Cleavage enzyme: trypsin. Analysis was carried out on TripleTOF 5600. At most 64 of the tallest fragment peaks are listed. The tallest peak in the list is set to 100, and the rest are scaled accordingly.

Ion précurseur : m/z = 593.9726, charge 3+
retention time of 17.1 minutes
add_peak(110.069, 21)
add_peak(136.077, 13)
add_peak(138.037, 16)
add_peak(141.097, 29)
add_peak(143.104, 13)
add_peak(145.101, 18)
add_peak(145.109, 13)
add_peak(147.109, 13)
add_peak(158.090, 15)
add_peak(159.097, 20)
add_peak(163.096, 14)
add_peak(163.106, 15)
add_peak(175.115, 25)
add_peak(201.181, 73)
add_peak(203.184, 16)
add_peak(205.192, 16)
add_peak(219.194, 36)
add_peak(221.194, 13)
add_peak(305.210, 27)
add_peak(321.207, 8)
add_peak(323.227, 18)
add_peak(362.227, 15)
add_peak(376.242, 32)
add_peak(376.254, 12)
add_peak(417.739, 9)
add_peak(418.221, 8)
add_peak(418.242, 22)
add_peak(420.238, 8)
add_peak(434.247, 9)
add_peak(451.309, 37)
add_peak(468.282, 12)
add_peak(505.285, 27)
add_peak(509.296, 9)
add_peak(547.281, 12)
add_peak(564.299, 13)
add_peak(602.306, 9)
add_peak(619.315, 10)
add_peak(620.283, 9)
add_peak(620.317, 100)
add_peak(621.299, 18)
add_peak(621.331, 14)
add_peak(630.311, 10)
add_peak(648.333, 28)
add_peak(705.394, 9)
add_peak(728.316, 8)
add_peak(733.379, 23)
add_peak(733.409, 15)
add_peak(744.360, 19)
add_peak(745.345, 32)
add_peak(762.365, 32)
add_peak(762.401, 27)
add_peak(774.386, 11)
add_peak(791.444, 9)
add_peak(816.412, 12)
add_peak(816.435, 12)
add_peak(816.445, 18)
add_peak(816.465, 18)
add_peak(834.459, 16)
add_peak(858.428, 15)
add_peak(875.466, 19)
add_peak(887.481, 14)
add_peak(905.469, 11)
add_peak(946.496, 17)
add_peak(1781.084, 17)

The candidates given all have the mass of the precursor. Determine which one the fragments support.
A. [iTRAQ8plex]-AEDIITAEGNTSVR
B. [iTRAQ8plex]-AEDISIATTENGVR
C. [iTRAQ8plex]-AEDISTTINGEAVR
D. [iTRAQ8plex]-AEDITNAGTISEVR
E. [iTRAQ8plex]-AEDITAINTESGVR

Pick E, [iTRAQ8plex]-AEDITAINTESGVR.

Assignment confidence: 99%
What each peak is: 620.317 -> b3, 745.345 -> y7-NH3, 762.365 -> y7, 648.333 -> y6, 505.285 -> b2, 418.242 -> y4, 875.466 -> y8, 744.360 -> y7-H2O, 816.445 -> b5-H2O, 946.496 -> y9, 834.459 -> b5, 858.428 -> y8-NH3, 733.409 -> b4, 158.090 -> y1-NH3, 887.481 -> b6-H2O, 376.254 -> b1, 547.281 -> y5, 630.311 -> y6-H2O, 602.306 -> b3-H2O